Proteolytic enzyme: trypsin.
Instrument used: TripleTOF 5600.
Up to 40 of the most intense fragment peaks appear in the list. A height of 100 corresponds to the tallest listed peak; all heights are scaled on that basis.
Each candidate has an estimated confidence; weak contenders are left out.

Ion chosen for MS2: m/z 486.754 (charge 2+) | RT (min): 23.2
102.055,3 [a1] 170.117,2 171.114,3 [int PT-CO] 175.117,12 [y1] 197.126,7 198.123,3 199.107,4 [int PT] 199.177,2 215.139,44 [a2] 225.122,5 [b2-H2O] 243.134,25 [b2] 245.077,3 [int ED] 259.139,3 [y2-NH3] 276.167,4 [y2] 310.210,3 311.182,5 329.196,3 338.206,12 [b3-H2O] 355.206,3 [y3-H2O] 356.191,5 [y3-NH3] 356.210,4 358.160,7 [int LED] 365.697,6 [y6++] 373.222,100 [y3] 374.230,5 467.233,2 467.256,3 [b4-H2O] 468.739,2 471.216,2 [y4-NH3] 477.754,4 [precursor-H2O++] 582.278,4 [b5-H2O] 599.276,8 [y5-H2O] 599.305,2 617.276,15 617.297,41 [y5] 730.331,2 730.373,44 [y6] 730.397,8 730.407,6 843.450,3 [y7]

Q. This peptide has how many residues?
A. Length: 8 residues.

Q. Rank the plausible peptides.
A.
- ELLEDPTR	99%

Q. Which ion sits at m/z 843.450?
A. The peak at m/z 843.450 belongs to y7, i.e. the last 7 residues (LLEDPTR), charge 1+.

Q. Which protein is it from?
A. Dihydrolipoyllysine-residue succinyltransferase component of 2-oxoglutarate dehydrogenase complex (sucB, P0AFG7, Escherichia coli), residues 393 to 400.

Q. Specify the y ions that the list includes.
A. y1, y2, y3, y5, y6 and y7.